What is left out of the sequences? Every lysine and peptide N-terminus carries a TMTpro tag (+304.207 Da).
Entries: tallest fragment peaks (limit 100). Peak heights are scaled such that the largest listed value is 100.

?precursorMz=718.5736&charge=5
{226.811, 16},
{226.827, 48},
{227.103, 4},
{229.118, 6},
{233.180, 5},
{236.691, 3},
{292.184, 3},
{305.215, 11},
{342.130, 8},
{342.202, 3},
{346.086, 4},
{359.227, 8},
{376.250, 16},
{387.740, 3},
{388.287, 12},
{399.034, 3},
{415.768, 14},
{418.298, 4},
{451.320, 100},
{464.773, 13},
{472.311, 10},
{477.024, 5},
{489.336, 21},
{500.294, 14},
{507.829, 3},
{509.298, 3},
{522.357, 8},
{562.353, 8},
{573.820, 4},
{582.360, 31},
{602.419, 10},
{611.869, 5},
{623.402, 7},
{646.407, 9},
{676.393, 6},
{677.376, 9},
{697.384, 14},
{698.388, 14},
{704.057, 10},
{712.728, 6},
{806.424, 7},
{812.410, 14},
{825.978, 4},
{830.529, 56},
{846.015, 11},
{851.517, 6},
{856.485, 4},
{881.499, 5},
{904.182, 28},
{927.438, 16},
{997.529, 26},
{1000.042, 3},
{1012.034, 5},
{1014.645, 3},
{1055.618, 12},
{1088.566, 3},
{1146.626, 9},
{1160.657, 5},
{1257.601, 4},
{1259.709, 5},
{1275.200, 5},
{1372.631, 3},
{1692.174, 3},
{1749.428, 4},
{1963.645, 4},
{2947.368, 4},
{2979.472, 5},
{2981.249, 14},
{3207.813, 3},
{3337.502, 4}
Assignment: ALLDILADEKENGPEDTTQDDDMK
Match confidence: 0.99
PTMs: only the fixed ones | Elemental formula: C134[13C]21H253N31[15N]6O56S | Calculated monoisotopic mass: 3587.8334 Da | Mass error: -0.5 ppm | Explained intensity: 46% | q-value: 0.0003 | Neutral mass: 3587.832 Da
Assigned peaks: 305.215 is cleaved tag; 342.130 is internal-PED; 342.202 is internal-LLD; 346.086 is internal-DDD; 376.250 is b(1); 451.320 is y(1); 489.336 is b(2); 582.360 is y(2); 602.419 is b(3); 676.393 is internal-KEN; 677.376 is internal-DEK; 697.384 is y(3); 806.424 is internal-DEKE; 812.410 is y(4); 830.529 is b(5); 846.015 is b(10)^2; 927.438 is y(5); 1014.645 is b(7); 1257.601 is y(8); 1372.631 is y(9)

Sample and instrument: The digesting enzyme was trypsin. Mass spectrometer used: Orbitrap Fusion Lumos.